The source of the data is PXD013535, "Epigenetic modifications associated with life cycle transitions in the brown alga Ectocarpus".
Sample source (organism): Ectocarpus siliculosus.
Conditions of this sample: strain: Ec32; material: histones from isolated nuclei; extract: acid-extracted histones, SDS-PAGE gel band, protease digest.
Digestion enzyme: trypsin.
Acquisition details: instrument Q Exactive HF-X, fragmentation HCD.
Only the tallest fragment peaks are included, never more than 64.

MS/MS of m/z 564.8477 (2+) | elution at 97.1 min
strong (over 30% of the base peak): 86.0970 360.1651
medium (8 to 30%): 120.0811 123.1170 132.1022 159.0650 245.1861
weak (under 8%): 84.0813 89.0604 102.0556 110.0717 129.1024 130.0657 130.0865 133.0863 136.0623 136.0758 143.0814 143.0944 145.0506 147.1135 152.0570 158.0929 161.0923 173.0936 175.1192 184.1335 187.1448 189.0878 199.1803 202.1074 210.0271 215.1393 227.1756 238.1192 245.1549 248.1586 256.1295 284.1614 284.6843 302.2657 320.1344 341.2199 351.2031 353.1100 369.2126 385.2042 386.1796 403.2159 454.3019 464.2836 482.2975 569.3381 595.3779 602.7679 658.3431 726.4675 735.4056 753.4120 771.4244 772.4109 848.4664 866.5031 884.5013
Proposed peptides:
1. STITPGTILIL	secure
Elemental formula: C52H93N11O16
Theoretical neutral mass: 1127.6802 Da
Bonds covered: 6 of 10
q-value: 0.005
From protein: 60S ribosomal protein L6 (Esi_0055_0025, D7G468)
Location: 36-46
Organism: Ectocarpus siliculosus
Neutral mass: 1127.681 Da
Residues whose order the peaks leave open: S1-T2, I3-T4, P5-T7
Labelled peaks: 86.0970 -> L/I immonium, 132.1022 -> y1, 245.1861 -> y2, 189.0878 -> b2, 369.2126 -> internal ITPG, 482.2975 -> internal PGTIL, 753.4120 -> b8-H2O, 771.4244 -> b8, 284.1614 -> b3-H2O, 161.0923 -> a2, 403.2159 -> b4, 238.1192 -> internal TPG-H2O, 658.3431 -> b7, 884.5013 -> b9, 227.1756 -> y2-H2O, 595.3779 -> internal PGTILI, 385.2042 -> b4-H2O, 256.1295 -> internal TPG, 726.4675 -> y7, 866.5031 -> b9-H2O